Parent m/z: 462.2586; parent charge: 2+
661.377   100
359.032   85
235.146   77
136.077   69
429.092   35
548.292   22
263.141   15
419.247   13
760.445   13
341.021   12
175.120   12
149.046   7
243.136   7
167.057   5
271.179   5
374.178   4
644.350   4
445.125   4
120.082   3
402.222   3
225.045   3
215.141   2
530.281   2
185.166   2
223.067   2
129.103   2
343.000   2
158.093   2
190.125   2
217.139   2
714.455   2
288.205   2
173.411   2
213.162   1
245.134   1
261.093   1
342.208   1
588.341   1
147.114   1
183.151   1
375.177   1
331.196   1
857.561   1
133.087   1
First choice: VYELMLR (45%) / VYLEMLR (45%)
Two adjacent residues could be the other way round.
Peak labels (best match): Imm-Y at 136.077, y1-NH3 at 158.093, y1 at 175.120, internal EL-CO at 215.141, a2 at 235.146, internal EL at 243.136, b2-H2O at 245.134, b2 at 263.141, y2-NH3 at 271.179, y2 at 288.205, b3-H2O at 374.178, y3-NH3 at 402.222, y3 at 419.247, y5-NH3 at 644.350, y5 at 661.377

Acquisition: The specimen is from Homo sapiens. The sample: strain: A375; material: cell lysate; treatment: RNA pulldown bait EGFP RNA (control); extract: RNA pulldown, in-gel trypsin digest. Proteins were cut into peptides with trypsin. Tandem mass spectra were obtained on Orbitrap Fusion by means of HCD fragmentation.